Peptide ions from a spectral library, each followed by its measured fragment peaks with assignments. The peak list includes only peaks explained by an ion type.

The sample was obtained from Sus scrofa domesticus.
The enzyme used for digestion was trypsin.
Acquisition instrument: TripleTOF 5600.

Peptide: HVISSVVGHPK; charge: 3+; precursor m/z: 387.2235
195.09   5 internal GH
209.14   7 a2
237.13   19 b2
244.17   24 y2
269.16   13 y5++
332.21   10 b3-H2O
350.22   9 b3
419.24   16 b4-H2O
438.25   38 y4
506.28   43 b5-H2O
524.28   54 b5
537.31   100 y5
605.34   31 b6-H2O
623.36   26 b6
636.39   15 y6
Conf.: near certain

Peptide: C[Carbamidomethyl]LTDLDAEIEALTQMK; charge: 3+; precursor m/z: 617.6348
243.13   8 internal EI
246.13   13 a2
274.12   17 b2
278.16   13 y2
406.21   17 y3
490.19   27 b4
507.26   49 y4
603.28   26 b5
620.33   30 y5
691.38   84 y6
718.31   30 b6
789.34   21 b7
820.42   100 y7
900.38   25 b8-H2O
918.40   87 b8
933.50   30 y8
1013.45   8 b9-H2O
1160.50   8 b10
1231.56   8 b11
Conf.: near certain

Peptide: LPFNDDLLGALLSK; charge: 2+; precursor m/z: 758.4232
120.08   14 immonium F
147.12   12 y1
183.15   12 a2
211.15   14 b2
216.13   12 y2-H2O
234.15   39 y2
347.23   58 y3
460.31   24 y4
474.20   18 internal PFND
588.37   35 y6
701.46   26 y7
701.88   93 y13++
702.30   32 b6
749.91   14 parent-NH3++
814.54   33 y8
815.40   17 b7
929.56   14 y9
1044.60   31 y10
1056.54   26 b10
1158.64   100 y11
1169.61   23 b11
1305.70   99 y12
Conf.: near certain